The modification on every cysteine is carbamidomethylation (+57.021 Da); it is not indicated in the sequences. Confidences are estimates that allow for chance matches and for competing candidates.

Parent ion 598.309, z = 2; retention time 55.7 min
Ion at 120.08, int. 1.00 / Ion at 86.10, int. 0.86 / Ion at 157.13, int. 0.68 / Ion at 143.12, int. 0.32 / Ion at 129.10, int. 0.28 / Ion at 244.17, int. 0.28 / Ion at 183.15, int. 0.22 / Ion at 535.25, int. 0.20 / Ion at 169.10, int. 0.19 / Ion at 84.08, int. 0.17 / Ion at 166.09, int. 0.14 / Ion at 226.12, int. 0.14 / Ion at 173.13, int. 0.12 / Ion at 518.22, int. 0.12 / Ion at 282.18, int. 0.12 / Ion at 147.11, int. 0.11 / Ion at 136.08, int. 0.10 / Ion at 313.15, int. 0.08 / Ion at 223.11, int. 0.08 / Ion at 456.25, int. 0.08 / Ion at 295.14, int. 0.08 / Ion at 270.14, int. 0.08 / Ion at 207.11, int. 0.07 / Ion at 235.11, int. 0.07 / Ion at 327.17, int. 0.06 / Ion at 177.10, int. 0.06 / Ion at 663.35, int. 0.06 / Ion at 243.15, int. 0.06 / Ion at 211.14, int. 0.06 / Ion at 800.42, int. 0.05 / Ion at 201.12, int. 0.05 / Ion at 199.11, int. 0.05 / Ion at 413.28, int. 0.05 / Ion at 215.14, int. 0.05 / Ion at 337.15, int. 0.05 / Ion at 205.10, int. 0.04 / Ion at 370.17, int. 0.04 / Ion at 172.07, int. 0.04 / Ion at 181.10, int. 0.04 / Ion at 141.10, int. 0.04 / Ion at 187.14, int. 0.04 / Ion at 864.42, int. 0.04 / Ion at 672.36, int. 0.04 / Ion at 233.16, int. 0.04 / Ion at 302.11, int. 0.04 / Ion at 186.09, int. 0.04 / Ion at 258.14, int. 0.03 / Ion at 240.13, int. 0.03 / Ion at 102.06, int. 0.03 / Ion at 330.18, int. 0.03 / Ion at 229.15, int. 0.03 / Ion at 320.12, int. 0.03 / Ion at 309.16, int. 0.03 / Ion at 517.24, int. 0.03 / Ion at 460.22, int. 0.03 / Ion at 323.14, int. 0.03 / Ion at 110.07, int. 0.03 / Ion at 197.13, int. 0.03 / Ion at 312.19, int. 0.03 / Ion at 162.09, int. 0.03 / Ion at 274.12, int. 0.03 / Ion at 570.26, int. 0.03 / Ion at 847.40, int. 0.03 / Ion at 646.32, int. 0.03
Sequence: ALFSNKPTNGF, 0.85
PTMs: none | Calculated mass: 1194.6033 Da | Intensity explained: 58% | Bonds covered: 6 of 10 | Protein: Homoserine dehydrogenase (HOM6, P31116) | Residues: 129-139 | Protein's organism: Saccharomyces cerevisiae | Precursor neutral mass: 1194.603 Da | Peptide ends: one end was not made by the enzyme | Stretches of unproven order: A1-F3, S4-N5, P7-T8
Peak assignments:
  166.09 y1
  223.11 y2
  337.15 y3
  535.25 y5
  663.35 y6
  864.42 y8
  205.10 y2-H2O
  320.12 y3-NH3
  517.24 y5-H2O
  518.22 y5-NH3
  646.32 y6-NH3
  847.40 y8-NH3
  157.13 a2
  172.07 int. NG
  181.10 int. PT-H2O
  199.11 int. PT
  207.11 int. FS-CO
  235.11 int. FS
  243.15 int. NK
  295.14 int. PTN-H2O
  313.15 int. PTN
  330.18 int. SNK
  370.17 int. PTNG
  84.08 imm. K-NH3
  86.10 imm. L/I
  120.08 imm. F

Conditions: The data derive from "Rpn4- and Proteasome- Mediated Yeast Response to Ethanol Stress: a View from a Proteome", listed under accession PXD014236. The sample was sourced from Saccharomyces cerevisiae. Sample conditions: medium: YPD. Enzymatic digestion was performed using trypsin. Instrument used: Q Exactive HF.